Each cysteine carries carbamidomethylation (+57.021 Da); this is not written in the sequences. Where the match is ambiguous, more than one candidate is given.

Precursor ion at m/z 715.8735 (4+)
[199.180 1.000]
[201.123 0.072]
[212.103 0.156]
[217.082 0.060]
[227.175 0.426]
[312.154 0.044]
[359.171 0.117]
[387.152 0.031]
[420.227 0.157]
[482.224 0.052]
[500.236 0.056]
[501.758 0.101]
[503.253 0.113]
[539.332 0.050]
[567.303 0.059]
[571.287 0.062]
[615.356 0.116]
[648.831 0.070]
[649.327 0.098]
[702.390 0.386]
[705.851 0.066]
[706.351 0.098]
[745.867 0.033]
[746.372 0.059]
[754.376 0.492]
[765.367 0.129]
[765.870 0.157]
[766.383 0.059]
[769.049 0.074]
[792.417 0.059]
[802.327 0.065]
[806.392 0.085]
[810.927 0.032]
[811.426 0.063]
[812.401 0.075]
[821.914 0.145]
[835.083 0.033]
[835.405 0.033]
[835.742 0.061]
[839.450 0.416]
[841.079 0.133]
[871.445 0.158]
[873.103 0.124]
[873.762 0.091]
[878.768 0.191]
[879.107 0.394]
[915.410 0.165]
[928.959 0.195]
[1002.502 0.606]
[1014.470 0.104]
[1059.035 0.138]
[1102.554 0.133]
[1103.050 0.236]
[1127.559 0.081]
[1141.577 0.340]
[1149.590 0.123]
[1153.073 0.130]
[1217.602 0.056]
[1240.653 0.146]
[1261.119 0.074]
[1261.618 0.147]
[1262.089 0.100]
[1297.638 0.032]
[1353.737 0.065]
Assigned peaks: 199.180: a2, 1002.502: y8, 754.376: y12++, 227.175: b2, 839.450: y7, 879.107: y22+++ isotope, 702.390: y6, 1141.577: b10, 1103.050: y18++ isotope, 928.959: y15++, 878.768: y22+++, 420.227: y7++, 212.103: internal PN, 1261.618: y21++ isotope, 1240.653: b11, 1059.035: y17++, 1102.554: y18++, 841.079: y21+++, 1153.073: y19++, 1149.590: y9, 359.171: internal PNF, 615.356: y5, 503.253: y12+++, 501.758: y8++, 706.351: y17+++, 649.327: y10++ isotope, 769.049: y19+++, 1261.119: y21++, 201.123: internal LS, 648.831: y10++, 705.851: y11++, 1353.737: b12, 811.426: y13++ isotope, 217.082: internal SE, 746.372: y12-NH3++ isotope, 1217.602: y20++, 745.867: y12-NH3++, 810.927: y13++
Assignment: LILSETSIFDVLPNFFYHSNQVVR with a sodium ion in place of a proton (+21.982 Da); the site is not settled
How sure: 0.90

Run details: Organism(s): Homo sapiens. Experimental condition: strain: HepG2; material: cells; genotype: overexpression of Flag/SBP-tagged PHF2; extract: streptavidin affinity pull-down; treatment: bait: Flag/SBP-PHF2. Enzyme: trypsin. Mass spectrometer Q Exactive, fragmentation HCD.